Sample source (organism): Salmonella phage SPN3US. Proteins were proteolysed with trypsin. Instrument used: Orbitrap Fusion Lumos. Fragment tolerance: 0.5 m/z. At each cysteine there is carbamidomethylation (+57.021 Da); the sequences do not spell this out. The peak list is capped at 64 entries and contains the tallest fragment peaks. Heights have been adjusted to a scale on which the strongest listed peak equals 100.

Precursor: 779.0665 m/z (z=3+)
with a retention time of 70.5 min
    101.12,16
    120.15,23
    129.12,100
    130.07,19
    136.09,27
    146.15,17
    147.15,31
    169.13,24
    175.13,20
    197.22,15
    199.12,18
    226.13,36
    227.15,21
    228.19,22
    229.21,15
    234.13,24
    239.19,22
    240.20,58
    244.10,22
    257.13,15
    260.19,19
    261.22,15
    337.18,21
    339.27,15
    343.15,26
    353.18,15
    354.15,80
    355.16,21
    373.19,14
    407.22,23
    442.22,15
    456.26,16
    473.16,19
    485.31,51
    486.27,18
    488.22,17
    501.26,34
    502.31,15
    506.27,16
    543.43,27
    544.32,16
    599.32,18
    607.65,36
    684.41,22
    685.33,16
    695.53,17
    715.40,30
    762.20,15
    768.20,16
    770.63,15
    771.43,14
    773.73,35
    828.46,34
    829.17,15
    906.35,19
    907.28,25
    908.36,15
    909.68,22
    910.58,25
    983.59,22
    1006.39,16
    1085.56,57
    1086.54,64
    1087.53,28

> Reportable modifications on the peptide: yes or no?
Negative.

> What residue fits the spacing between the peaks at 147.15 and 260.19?
The gap comes to 113.04. The residue that fits is leucine or isoleucine (L/I), residue mass 113.08.

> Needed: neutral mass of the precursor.
By the relation M = (m/z − 1.00728) × 3, M is 2334.178 Da.

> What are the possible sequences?
1) QQNFYNEVVKPQFNNPQIK (very strong)

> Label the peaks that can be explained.
147.15 is y1, 260.19 is y2, 485.31 is y4, 599.32 is y5, 1085.56 is y9, 543.43 is y9++, 607.65 is y10++, 909.68 is y15++, 257.13 is b2, 239.19 is b2-H2O, 353.18 is b3-H2O, 354.15 is b3-NH3, 501.26 is b4-NH3, 906.35 is b7-H2O, 907.28 is b7-NH3, 1006.39 is b8-NH3, 101.12 is a1, 343.15 is a3, 129.12 is y1-H2O or b2++, 120.15 is immonium F, 136.09 is immonium Y, 355.16 is b3-NH3 isotope, 486.27 is y4 isotope, 502.31 is b4-NH3 isotope, 908.36 is b7-NH3 isotope

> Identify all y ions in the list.
y1, y2, y4, y5, y9, y10 and y15.

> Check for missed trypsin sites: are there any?
No missed cleavages.

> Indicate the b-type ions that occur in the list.
b2.

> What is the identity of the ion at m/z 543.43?
The ion at m/z 543.43 is y9++, corresponding to the last 9 residues (PQFNNPQIK), charge 2+.